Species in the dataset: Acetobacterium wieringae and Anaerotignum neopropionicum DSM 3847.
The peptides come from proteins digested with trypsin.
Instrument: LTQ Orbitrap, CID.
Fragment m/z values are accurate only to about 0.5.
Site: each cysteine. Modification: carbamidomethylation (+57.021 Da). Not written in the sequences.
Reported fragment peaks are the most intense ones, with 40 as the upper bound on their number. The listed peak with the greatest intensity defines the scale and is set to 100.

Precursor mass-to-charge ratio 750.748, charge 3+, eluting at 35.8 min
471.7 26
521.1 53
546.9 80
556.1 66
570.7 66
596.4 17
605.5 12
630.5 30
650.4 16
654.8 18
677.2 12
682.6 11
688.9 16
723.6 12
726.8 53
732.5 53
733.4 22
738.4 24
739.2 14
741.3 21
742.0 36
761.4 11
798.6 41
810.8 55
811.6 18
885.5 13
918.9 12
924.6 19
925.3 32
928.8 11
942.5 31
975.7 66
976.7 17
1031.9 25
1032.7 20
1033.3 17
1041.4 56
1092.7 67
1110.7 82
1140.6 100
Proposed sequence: RLEAIEVMVVPAGSPAPGSTIR
Estimated confidence: high, 90%
Close rivals: none
Modified residues: none | Molecular formula: C98H168N28O30S | Calculated monoisotopic mass: 2249.2202 Da | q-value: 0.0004 | Termini: one end was not made by the enzyme
Ions assigned:
- 630.5: y6
- 798.6: y8
- 885.5: y9
- 1110.7: y12
- 556.1: y12^2+
- 605.5: y13^2+
- 1041.4: b9
- 1140.6: b10
- 726.8: b14^2+
- 810.8: b16^2+
- 596.4: y13-H2O^2+
- 471.7: b8^2+ or y10^2+
- 654.8: y14^2+ or b12^2+
- 924.6: b8-H2O or y10-H2O
- 942.5: y10 or b8